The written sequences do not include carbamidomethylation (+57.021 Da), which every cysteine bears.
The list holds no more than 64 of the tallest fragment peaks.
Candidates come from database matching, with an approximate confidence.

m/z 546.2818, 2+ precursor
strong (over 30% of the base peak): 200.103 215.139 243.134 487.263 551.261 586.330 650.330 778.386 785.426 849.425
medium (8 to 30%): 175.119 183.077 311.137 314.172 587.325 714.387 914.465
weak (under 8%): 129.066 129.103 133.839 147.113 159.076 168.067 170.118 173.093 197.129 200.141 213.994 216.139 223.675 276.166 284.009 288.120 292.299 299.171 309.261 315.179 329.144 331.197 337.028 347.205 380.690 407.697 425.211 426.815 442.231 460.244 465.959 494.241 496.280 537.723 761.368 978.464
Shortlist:
1) LEAQVGM(+15.99)ATR | 0.99
Modified residues: oxidation on M7
Monoisotopic mass: 1090.5441 Da
Precursor mass error: +4.5 ppm
Explained intensity: 87%
Protein's organism: Homo sapiens
Observed mass: 1090.549 Da
Identified fragments: {"175.119": "y1", "276.166": "y2", "347.205": "y3", "494.241": "y4", "551.261": "y5", "650.330": "y6", "778.386": "y7", "849.425": "y8", "425.211": "y8^2+", "978.464": "y9", "243.134": "b2", "314.172": "b3", "442.231": "b4", "487.263": "y5-64", "586.330": "y6-64", "714.387": "y7-64", "761.368": "y7-17", "380.690": "y7-18^2+", "785.426": "y8-64", "914.465": "y9-64", "215.139": "a2", "173.093": "int(AT)", "200.103": "int(AQ)", "299.171": "int(AQV)", "311.137": "int(EAQ-18)", "329.144": "int(EAQ)"}

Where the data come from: Derived from Homo sapiens. The sample was digested using trypsin. The peptide ions were fragmented by HCD.